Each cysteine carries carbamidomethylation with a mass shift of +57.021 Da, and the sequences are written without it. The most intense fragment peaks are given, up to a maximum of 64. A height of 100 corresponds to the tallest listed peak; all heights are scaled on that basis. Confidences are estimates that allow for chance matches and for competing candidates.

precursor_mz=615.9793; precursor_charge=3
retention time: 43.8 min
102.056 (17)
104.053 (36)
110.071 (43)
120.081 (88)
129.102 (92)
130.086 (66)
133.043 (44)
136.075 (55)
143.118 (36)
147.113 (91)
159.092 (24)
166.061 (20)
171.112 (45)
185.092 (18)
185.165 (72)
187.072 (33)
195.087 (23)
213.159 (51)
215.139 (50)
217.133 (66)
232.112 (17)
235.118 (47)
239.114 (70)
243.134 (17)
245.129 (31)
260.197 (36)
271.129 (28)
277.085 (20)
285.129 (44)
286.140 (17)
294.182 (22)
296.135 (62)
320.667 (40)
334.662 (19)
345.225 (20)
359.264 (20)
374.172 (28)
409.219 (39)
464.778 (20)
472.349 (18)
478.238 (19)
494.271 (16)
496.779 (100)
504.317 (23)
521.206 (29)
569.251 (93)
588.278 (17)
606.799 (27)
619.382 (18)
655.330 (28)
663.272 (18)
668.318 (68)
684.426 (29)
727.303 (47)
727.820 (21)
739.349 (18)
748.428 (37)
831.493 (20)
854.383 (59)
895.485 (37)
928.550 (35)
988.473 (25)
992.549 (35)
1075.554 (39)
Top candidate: THGICVADPFEM[Oxidation]IVLK
Assignment confidence: almost certain, 99%
Modifications: oxidation on M12
Formula: C82H132N20O24S2
Error: -0.2 ppm
Intensity explained: 72%
Bonds covered: 13 of 15
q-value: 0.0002
Neutral mass: 1844.916 Da
Order not fixed by the main ion series: T1-H2, P9-F10
Marked peaks:
- y8++, 496.78
- b5+, 569.25
- y1-H2O+, 129.10
- y1+, 147.11
- imm(F), 120.08
- int IV-CO, 185.17
- b2+, 239.11
- b6+, 668.32
- int PF-CO, 217.13
- y1-NH3+, 130.09
- b3+, 296.14
- b8+, 854.38
- int IV, 213.16
- int GI, 171.11
- imm(C(cam)), 133.04
- b5++, 285.13
- imm(H), 110.07
- b4+, 409.22
- y6+, 748.43
- y2+, 260.20
- imm(M), 104.05
- int GI-CO, 143.12
- y8-CH4SO+, 928.55
- y8+, 992.55
- int AD, 187.07
- int PF, 245.13
- y6-CH4SO+, 684.43
- int PFEM[Oxidation], 521.21
- int PFE, 374.17
- int HG, 195.09
- y3+, 359.26
- int EM[Oxidation], 277.09
- y7-CH4SO+, 831.49
- y8-CH4SO++, 464.78
- b6++, 334.66
- b7+, 739.35
- y5+, 619.38
- y4+, 472.35
- imm(E), 102.06
- int VAD, 286.14

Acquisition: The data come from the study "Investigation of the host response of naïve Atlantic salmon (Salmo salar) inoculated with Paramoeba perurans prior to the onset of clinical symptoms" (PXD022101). The origin of the sample is Salmo salar. Naive Atlantic salmon were challenged with the amoeba Paramoeba perurans, the cause of amoebic gill disease, and gill and serum were sampled from unchallenged controls and at 2, 3, 4, 7, 9, 11 and 14 days post-inoculation (four fish per timepoint). Label-free proteomics compared each timepoint with naive controls to characterise the early host immune response. This deposit holds serum runs only. Protein cleavage by trypsin. MS instrument: Q Exactive | fragmentation: HCD.